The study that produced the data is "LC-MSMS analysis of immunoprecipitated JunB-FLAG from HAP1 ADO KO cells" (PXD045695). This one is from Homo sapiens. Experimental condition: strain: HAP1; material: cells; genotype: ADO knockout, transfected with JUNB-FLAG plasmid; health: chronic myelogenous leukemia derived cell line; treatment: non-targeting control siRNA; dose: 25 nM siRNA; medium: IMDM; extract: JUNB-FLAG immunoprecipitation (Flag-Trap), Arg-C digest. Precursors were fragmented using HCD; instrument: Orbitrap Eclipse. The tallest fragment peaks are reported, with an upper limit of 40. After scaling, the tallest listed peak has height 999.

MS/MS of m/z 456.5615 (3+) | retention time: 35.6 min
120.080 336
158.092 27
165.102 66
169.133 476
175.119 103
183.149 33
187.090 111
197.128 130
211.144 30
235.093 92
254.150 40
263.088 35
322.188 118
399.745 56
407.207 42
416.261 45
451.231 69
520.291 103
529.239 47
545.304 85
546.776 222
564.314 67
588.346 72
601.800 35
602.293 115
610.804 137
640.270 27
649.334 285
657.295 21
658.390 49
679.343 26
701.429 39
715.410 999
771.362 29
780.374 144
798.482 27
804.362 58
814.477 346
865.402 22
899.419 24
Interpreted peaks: y1+ +R (175.119), y2+ +F (322.188), y3+ +E (451.231), y4+ +I (564.314), y5+ +D (679.343), y7+ +DA (865.402), y9++ +AR (546.776), y10++ +Q (610.804), b7+ (804.362), y1-NH3+ (158.092), y10-H2O++ (601.800), y10-NH3++ (602.293), Imm-F (120.080)
Candidate peptides:
  FQARDADIEFR: 99%
Precursor mass error: -0.2 ppm | Backbone bonds with an ion: 8 of 10 | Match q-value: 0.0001 | Organism: Homo sapiens | Neutral mass: 1366.663 Da | Order taken from the database: A3-R4, D5-A6